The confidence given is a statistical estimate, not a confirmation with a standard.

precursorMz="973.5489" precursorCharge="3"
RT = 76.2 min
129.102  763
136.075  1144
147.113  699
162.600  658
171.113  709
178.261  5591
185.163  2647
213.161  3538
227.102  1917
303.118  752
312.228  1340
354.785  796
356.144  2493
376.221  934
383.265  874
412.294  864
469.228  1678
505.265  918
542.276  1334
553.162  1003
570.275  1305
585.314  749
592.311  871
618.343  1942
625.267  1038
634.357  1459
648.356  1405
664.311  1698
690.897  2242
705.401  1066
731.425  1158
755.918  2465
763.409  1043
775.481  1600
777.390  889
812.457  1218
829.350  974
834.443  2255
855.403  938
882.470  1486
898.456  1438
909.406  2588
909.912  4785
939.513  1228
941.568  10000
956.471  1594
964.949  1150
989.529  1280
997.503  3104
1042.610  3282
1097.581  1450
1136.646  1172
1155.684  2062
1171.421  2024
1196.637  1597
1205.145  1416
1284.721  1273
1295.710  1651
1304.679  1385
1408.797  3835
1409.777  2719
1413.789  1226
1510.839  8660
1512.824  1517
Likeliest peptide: VLVAQHDAYKGLLPEELTPLILETQK (99%)
Modifications: none | Chemical formula: C134H220N32O40 | Mass error: +2.9 ppm | Cleavages seen: 18 of 25 | Organism: Mus musculus | Observed mass: 2917.625 Da | Stretches of unproven order: V1-L2, Q5-D7, K10-L12, P19-L20, T24-Q25
Ion assignments:
129.102  763 <y1-H2O>
136.075  1144 <immonium Y>
147.113  699 <y1>
162.600  658 <unknown>
171.113  709 <int(VA)>
178.261  5591 <unknown>
185.163  2647 <a2>
213.161  3538 <b2>
227.102  1917 <int(PE)>
303.118  752 <unknown>
312.228  1340 <b3>
354.785  796 <unknown>
356.144  2493 <int(PEE)>
376.221  934 <y3>
383.265  874 <b4>
412.294  864 <int(KGLL)>
469.228  1678 <int(LPEE)>
505.265  918 <y4>
542.276  1334 <unknown>
553.162  1003 <unknown>
570.275  1305 <int(PEELT)>
585.314  749 <unknown>
592.311  871 <unknown>
618.343  1942 <y5>
625.267  1038 <unknown>
634.357  1459 <y11-NH3++>
648.356  1405 <b12++>
664.311  1698 <unknown>
690.897  2242 <unknown>
705.401  1066 <unknown>
731.425  1158 <y6>
755.918  2465 <y13++>
763.409  1043 <b7>
775.481  1600 <unknown>
777.390  889 <unknown>
812.457  1218 <y14++>
829.350  974 <unknown>
834.443  2255 <b8>
855.403  938 <unknown>
882.470  1486 <b16++>
898.456  1438 <unknown>
909.406  2588 <unknown>
909.912  4785 <unknown>
939.513  1228 <unknown>
941.568  10000 <y8>
956.471  1594 <unknown>
964.949  1150 <unknown>
989.529  1280 <b18++>
997.503  3104 <b9>
1042.610  3282 <y9>
1097.581  1450 <unknown>
1136.646  1172 <unknown>
1155.684  2062 <y10>
1171.421  2024 <unknown>
1196.637  1597 <unknown>
1205.145  1416 <unknown>
1284.721  1273 <y11>
1295.710  1651 <b12>
1304.679  1385 <unknown>
1408.797  3835 <b13>
1409.777  2719 <unknown>
1413.789  1226 <y12>
1510.839  8660 <y13>
1512.824  1517 <unknown>

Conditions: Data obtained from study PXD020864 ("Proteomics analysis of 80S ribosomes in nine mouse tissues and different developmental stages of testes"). The sample was obtained from Mus musculus. Sample details: material: kidney; time: adult; extract: 80S ribosome (monosome) proteins. Enzyme: trypsin. Fragmentation: HCD; instrument: Orbitrap Fusion Lumos.